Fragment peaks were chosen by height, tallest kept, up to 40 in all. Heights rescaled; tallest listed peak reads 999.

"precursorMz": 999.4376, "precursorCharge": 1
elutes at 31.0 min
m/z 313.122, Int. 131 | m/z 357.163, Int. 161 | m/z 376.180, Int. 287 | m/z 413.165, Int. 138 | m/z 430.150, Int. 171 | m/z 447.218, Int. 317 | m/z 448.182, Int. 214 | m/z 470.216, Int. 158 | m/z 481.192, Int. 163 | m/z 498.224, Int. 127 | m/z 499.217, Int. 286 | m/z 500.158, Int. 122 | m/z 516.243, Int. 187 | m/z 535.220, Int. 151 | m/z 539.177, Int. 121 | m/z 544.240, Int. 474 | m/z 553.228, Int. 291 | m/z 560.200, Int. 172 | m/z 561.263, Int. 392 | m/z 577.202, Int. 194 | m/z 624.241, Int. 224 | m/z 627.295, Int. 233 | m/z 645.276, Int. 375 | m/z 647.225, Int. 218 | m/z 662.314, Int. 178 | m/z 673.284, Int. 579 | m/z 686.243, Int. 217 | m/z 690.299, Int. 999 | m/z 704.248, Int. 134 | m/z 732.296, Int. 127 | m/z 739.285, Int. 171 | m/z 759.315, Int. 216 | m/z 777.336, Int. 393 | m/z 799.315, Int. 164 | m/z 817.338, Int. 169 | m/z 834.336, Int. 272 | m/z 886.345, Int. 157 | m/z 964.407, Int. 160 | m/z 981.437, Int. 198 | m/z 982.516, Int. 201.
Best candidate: IFDANESGF
ID confidence: confident, 99%
Modifications: none; Calculated mass: 998.4345 Da; Cleavages seen: 8 of 8; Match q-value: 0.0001; Source protein: DNA (cytosine-5)-methyltransferase 1 (DNMT1, P26358); Protein positions: 388-396
Ion assignments: b3 376.180; internal DANE 430.150; b4 447.218; internal FDAN 448.182; y5-H2O 535.220; b5-NH3 544.240; y5 553.228; b5 561.263; y6 624.241; a6 662.314; b6-NH3 673.284; b6 690.299; y7 739.285; b7-H2O 759.315; b7 777.336; b8-NH3 817.338; b8 834.336; y8 886.345; precursor-H2O 981.437

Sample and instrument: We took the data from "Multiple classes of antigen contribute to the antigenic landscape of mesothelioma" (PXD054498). Sample: Homo sapiens. Sample details: material: pleural effusion cells; clinical group: epithelioid malignant pleural mesothelioma; extract: HLA class I peptides (W6/32 immunoprecipitation). The experiment did not involve protease digestion of the sample. Spectrometer: Bruker Daltonics timsTOF series.